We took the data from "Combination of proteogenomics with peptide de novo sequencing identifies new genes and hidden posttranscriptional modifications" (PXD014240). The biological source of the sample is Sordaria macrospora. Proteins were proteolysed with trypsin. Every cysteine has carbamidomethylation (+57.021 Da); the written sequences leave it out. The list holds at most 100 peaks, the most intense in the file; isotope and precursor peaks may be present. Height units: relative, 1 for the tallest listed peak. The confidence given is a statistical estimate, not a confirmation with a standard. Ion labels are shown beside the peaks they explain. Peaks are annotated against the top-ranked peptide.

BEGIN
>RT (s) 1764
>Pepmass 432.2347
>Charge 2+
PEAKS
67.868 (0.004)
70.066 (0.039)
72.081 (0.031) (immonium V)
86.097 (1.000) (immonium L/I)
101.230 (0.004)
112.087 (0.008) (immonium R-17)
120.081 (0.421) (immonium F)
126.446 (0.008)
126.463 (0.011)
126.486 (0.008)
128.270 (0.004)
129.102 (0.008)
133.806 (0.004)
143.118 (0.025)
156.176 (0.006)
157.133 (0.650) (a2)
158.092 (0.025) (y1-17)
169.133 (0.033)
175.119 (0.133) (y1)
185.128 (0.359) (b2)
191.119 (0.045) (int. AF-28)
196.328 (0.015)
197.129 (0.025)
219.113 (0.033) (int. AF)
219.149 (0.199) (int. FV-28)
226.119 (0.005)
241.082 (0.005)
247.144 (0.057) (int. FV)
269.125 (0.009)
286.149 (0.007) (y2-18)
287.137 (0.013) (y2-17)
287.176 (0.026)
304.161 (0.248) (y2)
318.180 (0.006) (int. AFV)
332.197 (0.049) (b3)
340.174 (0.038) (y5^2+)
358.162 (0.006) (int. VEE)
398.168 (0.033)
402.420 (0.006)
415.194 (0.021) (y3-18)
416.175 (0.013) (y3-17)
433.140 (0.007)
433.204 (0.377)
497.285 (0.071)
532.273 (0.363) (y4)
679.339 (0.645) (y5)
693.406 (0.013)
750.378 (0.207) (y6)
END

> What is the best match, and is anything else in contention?
LAFVEER (0.99)

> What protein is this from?
Presequence protease, mitochondrial (SMACR_03974, A0A8S9A2H5), residues 352 to 358.

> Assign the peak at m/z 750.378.
m/z 750.378: y6, the last 6 residues (AFVEER), charge 1+.

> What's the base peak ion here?
m/z 86.097 is due to immonium L/I, that is, the immonium ion of leucine or isoleucine.